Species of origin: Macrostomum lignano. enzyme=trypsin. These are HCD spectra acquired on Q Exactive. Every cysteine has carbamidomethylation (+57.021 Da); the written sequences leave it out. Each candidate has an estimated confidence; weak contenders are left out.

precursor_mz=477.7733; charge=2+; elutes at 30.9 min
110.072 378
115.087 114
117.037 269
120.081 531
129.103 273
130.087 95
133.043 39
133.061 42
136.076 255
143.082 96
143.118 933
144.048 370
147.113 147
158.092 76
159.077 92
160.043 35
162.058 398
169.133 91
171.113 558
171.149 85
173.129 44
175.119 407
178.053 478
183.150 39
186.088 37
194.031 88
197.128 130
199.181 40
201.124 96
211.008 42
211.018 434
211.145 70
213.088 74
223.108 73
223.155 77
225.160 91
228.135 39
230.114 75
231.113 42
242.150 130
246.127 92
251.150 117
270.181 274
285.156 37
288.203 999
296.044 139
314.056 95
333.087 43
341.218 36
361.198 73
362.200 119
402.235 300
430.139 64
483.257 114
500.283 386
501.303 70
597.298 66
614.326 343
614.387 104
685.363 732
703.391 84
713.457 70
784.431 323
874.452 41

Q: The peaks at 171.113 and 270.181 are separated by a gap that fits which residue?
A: Gap 99.068: valine (V), residue mass 99.068.

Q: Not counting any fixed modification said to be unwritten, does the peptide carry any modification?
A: None to report.

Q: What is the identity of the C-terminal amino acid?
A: Arginine (R).

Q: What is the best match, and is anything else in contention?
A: GLVANPDLR
Posterior probability: 0.99

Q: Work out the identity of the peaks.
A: {"143.118": "a2", "158.092": "y1-NH3", "171.113": "b2", "175.119": "y1", "186.088": "internal AN", "213.088": "internal PD", "270.181": "b3", "285.156": "internal VAN", "288.203": "y2", "341.218": "b4", "483.257": "y4-NH3", "500.283": "y4", "597.298": "y5-NH3", "614.326": "y5", "685.363": "y6", "784.431": "y7"}